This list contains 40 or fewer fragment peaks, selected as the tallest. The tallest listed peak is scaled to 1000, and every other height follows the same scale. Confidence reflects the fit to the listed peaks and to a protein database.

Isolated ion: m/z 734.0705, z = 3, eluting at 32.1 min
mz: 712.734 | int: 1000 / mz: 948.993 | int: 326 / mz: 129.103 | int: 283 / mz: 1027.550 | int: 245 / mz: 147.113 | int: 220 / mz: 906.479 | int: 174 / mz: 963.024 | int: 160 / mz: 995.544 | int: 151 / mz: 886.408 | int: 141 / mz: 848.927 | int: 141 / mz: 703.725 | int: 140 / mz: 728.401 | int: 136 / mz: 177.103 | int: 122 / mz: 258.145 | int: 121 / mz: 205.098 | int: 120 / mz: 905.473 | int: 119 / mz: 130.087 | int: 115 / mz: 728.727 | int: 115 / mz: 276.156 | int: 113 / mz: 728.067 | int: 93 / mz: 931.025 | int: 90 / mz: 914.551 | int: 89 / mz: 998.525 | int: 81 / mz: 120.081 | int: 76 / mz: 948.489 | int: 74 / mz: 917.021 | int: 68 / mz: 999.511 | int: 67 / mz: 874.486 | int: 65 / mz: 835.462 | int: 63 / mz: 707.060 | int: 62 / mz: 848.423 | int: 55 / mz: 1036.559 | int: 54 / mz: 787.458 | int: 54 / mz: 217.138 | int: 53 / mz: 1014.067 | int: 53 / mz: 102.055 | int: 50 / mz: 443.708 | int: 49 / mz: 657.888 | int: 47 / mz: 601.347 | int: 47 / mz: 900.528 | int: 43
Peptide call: M[Oxidation]NLRPEEISSIIRQQIEK
Confidence: 0.90
Mods: oxidation on M1
Matched intensity: 61%
Cleavages seen: 7 of 17
Order not fixed by the main ion series: M1-R4, P5-E7, S9-I11, I12-Q15
Peak identities: {"precursor-CH4SO+++": 712.734, "y1-H2O": 129.103, "b17++": 1027.550, "y1": 147.113, "b15++": 906.479, "b16++": 963.024, "b7": 886.408, "precursor-NH3+++": 728.401, "y2-H2O": 258.145, "y1-NH3": 130.087, "y2": 276.156, "precursor-H2O+++": 728.067, "y7": 914.551, "b8": 999.511, "y14++": 835.462, "imm E": 102.055, "b7++": 443.708, "y11++": 657.888, "y10++": 601.347}

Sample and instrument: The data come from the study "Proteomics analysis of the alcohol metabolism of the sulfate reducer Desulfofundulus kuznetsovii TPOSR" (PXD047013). Origin (species): Desulfofundulus sp. TPOSR. Sample conditions: strain: TPOSR (DSM 110707); genome: GCF_011393055.1; material: cells; treatment: lactate (20 mM) as electron donor; time: mid-exponential phase. Digest: trypsin. The instrument was Orbitrap Exploris 480, and the fragmentation method was HCD.